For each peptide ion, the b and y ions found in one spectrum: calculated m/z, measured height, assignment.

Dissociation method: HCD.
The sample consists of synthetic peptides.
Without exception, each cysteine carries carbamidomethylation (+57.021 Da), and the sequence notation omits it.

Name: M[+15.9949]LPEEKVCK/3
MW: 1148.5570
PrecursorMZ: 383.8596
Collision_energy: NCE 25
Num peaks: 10
147.113 26 y(1)
261.127 5 b(2)
267.657 5 y(4)++
307.143 10 y(2)
332.178 9 y(5)++
406.212 11 y(3)
445.226 100 y(7)++
501.768 5 y(8)++
534.307 3 y(4)
663.349 6 y(5)

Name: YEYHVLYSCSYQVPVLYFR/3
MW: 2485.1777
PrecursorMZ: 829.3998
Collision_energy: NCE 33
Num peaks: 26
175.119 4 y(1)
293.113 2 b(2)
322.187 4 y(2)
397.732 9 y(6)++
447.266 1 y(7)++
484.729 1 b(7)++
485.251 5 y(3)
528.245 2 b(8)++
593.235 6 b(4)
598.335 13 y(4)
651.777 1 b(10)++
692.304 13 b(5)
697.403 7 y(5)
794.456 100 y(6)
805.388 13 b(6)
893.524 16 y(7)
968.451 10 b(7)
1021.583 12 y(8)
1055.483 4 b(8)
1184.646 2 y(9)
1215.514 1 b(9)
1271.678 2 y(10)
1302.546 5 b(10)
1465.609 1 b(11)
1593.668 1 b(12)
1692.736 1 b(13)

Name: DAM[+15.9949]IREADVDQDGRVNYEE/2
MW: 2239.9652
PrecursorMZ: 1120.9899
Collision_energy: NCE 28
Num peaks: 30
277.103 2 y(2)
334.107 6 b(3)
440.166 3 y(3)
447.191 1 b(4)
554.209 3 y(4)
603.292 4 b(5)
732.334 4 b(6)
794.855 7 b(14)++
803.372 5 b(7)
809.379 2 y(6)
844.389 3 b(15)++
866.400 100 y(7)
901.410 8 b(16)++
918.399 45 b(8)
954.440 8 y(16)++
981.427 4 y(8)
982.942 3 b(17)++
1017.467 8 b(9)
1027.958 2 y(17)++
1047.463 24 b(18)++
1063.476 94 y(18)++
1109.486 70 y(9)
1132.494 44 b(10)
1224.513 6 y(10)
1260.552 3 b(11)
1323.581 50 y(11)
1375.579 32 b(12)
1438.608 3 y(12)
1509.645 5 y(13)
1638.688 4 y(14)

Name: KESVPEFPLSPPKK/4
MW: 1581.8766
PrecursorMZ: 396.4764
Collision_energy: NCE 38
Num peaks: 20
147.113 19 y(1)
235.160 6 y(4)++
256.166 7 y(7)+++
258.145 38 b(2)
275.208 16 y(2)
278.676 2 y(5)++
345.177 16 b(3)
372.261 47 y(3)
383.745 14 y(7)++
409.208 3 b(7)++
444.245 54 b(4)
469.313 100 y(4)
541.298 3 b(5)
556.345 52 y(5)
663.377 2 y(12)++
669.429 15 y(6)
670.341 12 b(6)
766.482 10 y(7)
817.409 2 b(7)
913.551 2 y(8)

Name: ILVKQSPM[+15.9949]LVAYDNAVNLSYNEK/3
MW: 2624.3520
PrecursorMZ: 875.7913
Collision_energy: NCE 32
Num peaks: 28
147.113 8 y(1)
227.175 90 b(2)
276.155 9 y(2)
326.244 13 b(3)
383.745 13 b(7)++
390.198 33 y(3)
454.339 5 b(4)
457.262 100 b(8)++
513.804 46 b(9)++
553.262 40 y(4)
563.339 17 b(10)++
582.397 15 b(5)
598.857 8 b(11)++
640.294 68 y(5)
669.429 25 b(6)
753.378 35 y(6)
830.442 9 b(15)++
867.421 76 y(7)
913.518 48 b(8)
966.489 48 y(8)
1026.602 24 b(9)
1037.526 20 y(9)
1125.670 12 b(10)
1151.569 21 y(10)
1196.707 8 b(11)
1266.596 28 y(11)
1429.659 24 y(12)
1500.697 29 y(13)

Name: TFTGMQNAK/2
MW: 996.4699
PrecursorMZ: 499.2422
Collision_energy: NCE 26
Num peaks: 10
147.113 7 y(1)
249.123 31 b(2)
332.193 5 y(3)
350.171 2 b(3)
375.184 6 y(7)++
460.251 3 y(4)
591.292 7 y(5)
648.313 32 y(6)
749.361 100 y(7)
896.429 2 y(8)

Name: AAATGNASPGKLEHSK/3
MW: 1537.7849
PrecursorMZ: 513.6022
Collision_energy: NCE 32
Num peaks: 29
143.081 94 b(2)
147.113 5 y(1)
214.119 19 b(3)
234.145 18 y(2)
307.169 1 y(5)++
315.166 5 b(4)
371.204 16 y(3)
399.727 1 y(7)++
448.253 24 y(8)++
486.231 1 b(6)
491.769 16 y(9)++
500.246 8 y(4)
527.288 11 y(10)++
557.268 1 b(7)
584.309 14 y(11)++
584.801 7 b(13)++
612.820 84 y(12)++
613.330 54 y(5)
663.344 90 y(13)++
698.863 100 y(14)++
734.381 15 y(15)++
741.425 2 y(6)
798.447 7 y(7)
895.500 65 y(8)
982.532 22 y(9)
1053.569 8 y(10)
1167.612 2 y(11)
1168.596 1 b(13)
1224.633 3 y(12)